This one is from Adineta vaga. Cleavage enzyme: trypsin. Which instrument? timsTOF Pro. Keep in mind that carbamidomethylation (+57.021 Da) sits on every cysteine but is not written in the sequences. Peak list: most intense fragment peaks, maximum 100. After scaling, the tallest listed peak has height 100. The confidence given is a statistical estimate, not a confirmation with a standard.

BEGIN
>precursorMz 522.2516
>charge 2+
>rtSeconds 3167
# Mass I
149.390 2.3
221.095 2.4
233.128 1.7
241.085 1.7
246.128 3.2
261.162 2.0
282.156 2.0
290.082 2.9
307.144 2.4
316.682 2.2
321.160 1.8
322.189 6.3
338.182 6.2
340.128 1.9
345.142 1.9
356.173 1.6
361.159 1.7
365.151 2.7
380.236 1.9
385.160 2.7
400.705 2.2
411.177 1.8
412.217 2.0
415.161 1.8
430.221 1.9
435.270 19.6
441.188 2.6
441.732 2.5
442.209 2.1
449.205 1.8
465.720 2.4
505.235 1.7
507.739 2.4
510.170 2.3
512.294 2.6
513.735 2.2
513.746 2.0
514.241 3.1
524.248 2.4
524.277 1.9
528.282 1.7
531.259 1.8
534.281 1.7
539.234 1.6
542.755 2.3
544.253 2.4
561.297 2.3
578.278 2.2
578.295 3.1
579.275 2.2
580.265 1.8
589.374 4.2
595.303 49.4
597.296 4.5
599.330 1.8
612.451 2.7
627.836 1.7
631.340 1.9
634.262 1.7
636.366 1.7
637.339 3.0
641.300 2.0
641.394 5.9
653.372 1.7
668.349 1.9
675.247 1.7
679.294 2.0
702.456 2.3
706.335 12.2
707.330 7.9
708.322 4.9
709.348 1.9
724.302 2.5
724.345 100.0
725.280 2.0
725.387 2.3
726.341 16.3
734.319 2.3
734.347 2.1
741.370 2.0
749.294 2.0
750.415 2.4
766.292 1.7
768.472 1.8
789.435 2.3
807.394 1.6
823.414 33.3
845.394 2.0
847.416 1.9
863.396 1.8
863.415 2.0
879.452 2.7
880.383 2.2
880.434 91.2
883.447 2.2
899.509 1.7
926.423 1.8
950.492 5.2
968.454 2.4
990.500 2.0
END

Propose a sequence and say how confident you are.
YGVECLFR
Confidence: 99%
Also possible: none in contention

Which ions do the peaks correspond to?
y5 724.345 | y7 880.434 | y4 595.303 | y6 823.414 | y3 435.270 | y5-H2O 706.335 | y2 322.189 | EC internal 290.082 | b2 221.095 | p-NH3++ 513.735 | y4-NH3 578.278 | y6++ 412.217 | LF internal 261.162 | y7-NH3 863.415 | b4 449.205

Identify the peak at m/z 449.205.
m/z 449.205 = b4; the first 4 residues (YGVE), charge 1+.

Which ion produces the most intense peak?
That's y5 at m/z 724.345, in other words the last 5 residues (ECLFR), charge 1+.